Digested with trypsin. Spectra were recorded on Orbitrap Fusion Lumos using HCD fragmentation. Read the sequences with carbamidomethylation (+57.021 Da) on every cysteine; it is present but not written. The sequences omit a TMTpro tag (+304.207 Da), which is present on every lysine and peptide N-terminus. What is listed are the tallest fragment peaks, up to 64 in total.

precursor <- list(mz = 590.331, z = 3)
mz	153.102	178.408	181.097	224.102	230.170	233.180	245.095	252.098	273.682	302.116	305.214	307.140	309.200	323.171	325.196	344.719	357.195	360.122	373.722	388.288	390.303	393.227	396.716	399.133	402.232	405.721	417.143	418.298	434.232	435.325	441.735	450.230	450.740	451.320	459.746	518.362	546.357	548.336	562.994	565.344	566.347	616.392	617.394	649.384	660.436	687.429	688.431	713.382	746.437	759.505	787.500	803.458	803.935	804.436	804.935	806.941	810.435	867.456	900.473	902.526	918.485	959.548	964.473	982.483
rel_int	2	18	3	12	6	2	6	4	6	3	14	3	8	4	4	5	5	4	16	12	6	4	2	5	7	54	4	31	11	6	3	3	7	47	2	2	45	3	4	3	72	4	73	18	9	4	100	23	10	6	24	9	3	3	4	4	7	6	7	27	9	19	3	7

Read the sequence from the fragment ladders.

The precursor at m/z 590.331, charge 3+, has a neutral mass of 1767.971 Da.

y series, read from the C-terminus, starting from water plus a proton (19.018):
y1 451.320: +432.302 = K(+304.21)
y2 566.347: +115.027 = D
y3 713.382: +147.035 = M(+15.99)
y4 810.435: +97.053 = P
y5 867.456: +57.021 = G
y6 982.483: +115.027 = D
Subtract the last y ion from the whole peptide (MH+): 786.50 = a gap, left open

b ladder, starting at 1.007 for a proton, read from the N-terminus:
b1 418.298: +417.291 = L/I with the terminal +304.21
b2 546.357: +128.059 = Q
b3 617.394: +71.037 = A
b4 688.431: +71.037 = A
b5 787.500: +99.069 = V
b6 902.526: +115.026 = D
b7 959.548: +57.022 = G

For the matched peptide, LQAAVDGPM[Oxidation]DK, the calculated mass is 1767.969 Da. The steps do not tell L from I, so the letters chosen there are not shown by the ladders.

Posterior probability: 99%
Marked peaks:
m/z 688.431: b4
m/z 617.394: b3
m/z 566.347: y2
m/z 405.721: y4^2
m/z 451.320: y1
m/z 546.357: b2
m/z 418.298: b1
m/z 902.526: b6
m/z 787.500: b5
m/z 713.382: y3
m/z 959.548: b7
m/z 649.384: y3-64
m/z 373.722: y4-64^2
m/z 305.214: cleaved tag
m/z 434.232: y5^2
m/z 746.437: y4-64
m/z 660.436: a4
m/z 803.458: y5-64
m/z 918.485: y6-64
m/z 402.232: y5-64^2
m/z 982.483: y6
m/z 810.435: y4
m/z 390.303: a1
m/z 245.095: int(PM[Oxidation])
m/z 867.456: y5
m/z 759.505: a5
m/z 357.195: y3^2
m/z 360.122: int(PM[Oxidation]D)
m/z 417.143: int(DGPM[Oxidation])
m/z 325.196: y3-64^2
m/z 964.473: y6-18
m/z 548.336: y2-18
m/z 302.116: int(GPM[Oxidation])
m/z 396.716: y4-18^2
m/z 518.362: a2